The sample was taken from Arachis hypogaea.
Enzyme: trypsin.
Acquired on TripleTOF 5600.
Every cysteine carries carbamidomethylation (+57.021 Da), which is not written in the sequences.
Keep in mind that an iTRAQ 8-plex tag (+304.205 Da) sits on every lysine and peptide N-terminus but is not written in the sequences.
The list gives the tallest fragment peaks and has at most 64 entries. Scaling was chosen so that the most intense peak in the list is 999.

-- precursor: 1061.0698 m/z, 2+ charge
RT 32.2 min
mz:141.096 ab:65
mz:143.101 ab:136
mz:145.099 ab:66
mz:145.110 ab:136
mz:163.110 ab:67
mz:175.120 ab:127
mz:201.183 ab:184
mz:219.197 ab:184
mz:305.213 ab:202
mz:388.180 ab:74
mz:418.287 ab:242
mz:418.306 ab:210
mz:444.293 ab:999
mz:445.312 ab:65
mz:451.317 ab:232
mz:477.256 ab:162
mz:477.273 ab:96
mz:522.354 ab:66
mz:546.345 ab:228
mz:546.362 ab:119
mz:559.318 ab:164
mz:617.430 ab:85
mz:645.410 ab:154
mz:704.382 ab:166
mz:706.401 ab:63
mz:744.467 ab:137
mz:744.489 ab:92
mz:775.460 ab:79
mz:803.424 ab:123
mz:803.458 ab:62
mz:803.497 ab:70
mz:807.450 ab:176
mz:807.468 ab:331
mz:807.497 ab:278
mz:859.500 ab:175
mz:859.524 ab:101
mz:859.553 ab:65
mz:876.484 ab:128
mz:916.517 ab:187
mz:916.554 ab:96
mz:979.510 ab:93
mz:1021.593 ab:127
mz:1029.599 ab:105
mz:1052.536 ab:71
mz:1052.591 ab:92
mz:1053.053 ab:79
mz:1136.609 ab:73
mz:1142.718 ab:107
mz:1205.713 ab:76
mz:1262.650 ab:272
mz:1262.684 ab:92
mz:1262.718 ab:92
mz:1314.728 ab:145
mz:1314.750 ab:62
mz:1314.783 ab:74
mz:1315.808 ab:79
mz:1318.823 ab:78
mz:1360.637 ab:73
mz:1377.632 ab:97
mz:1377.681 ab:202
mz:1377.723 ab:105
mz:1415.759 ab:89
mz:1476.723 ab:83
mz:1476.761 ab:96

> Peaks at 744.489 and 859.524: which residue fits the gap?
The residue mass of asparagine (N) with deamidation is 115.027, which matches the gap of 115.035.

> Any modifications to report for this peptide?
Yes, specifically deamidation on N5 and deamidation on N13.

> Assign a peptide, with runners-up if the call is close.
IQVVN(+0.98)SQGNAVFN(+0.98)GVLR [confident, 98%]

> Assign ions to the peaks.
175.120 y(1); 305.213 cleaved tag; 444.293 y(4); 546.362 b(2); 559.318 y(5); 617.430 a(3); 706.401 y(6); 744.489 b(4); 859.524 b(5); 876.484 y(8); 1052.591 p-NH3²⁺; 1262.650 y(12); 1360.637 y(13)-NH3; 1377.681 y(13); 1415.759 b(11); 1476.761 y(14)

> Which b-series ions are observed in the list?
b2, b4, b5 and b11.